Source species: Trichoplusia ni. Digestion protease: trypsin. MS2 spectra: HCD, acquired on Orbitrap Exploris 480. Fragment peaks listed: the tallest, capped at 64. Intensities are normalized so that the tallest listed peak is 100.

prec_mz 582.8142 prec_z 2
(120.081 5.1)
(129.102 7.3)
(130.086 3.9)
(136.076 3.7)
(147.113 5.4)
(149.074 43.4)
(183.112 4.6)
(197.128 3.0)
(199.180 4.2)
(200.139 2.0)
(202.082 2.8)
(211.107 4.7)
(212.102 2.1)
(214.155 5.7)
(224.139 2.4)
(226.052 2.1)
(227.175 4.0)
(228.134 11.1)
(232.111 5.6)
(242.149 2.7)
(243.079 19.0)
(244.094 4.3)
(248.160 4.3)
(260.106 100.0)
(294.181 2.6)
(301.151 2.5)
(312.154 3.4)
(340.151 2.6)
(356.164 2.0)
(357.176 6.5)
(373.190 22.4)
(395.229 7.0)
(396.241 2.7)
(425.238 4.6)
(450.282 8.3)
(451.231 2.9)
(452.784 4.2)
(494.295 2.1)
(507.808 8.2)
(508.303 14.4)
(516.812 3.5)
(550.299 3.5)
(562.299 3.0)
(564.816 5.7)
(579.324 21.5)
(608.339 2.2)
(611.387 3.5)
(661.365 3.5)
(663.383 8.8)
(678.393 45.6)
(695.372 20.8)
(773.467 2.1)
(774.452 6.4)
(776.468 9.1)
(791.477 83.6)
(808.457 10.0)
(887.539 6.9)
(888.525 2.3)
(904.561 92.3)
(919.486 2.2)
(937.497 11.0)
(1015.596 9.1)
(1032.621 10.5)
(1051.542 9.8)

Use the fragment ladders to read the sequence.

From precursor m/z 582.8142 and charge 2+, the neutral mass comes to 1163.614 Da.

Beginning at water plus a proton (19.018), read the y ions from the C-terminus:
y1 147.113: +128.095 = K
y2 248.160: +101.047 = T
y3 395.229: +147.069 = F
y4 494.295: +99.066 = V
y5 608.339: +114.044 = N
y6 695.372: +87.033 = S
y7 808.457: +113.085 = L/I
y8 937.497: +129.040 = E
y9 1051.542: +114.045 = N
Subtract the last y ion from the whole peptide (MH+): 113.08 = L/I

b ladder as read from the N-terminus, with a proton (1.007) as the base:
b2 228.134: +227.127 = a gap that may be A + R, or L/I + N, or Q + V (this step gives no order)
b3 357.176: +129.042 = E

So the match is INEISNVFTK, and its mass works out to 1163.619 Da. The masses do not tell L from I, so that choice is not read from the ladders.

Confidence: confident
Ion assignments: 147.113 = y1; 248.160 = y2; 395.229 = y3; 494.295 = y4; 608.339 = y5; 695.372 = y6; 808.457 = y7; 937.497 = y8; 1051.542 = y9; 228.134 = b2; 357.176 = b3; 129.102 = y1-H2O; 130.086 = y1-NH3; 919.486 = y8-H2O; 211.107 = b2-NH3; 340.151 = b3-NH3; 200.139 = a2; 120.081 = imm F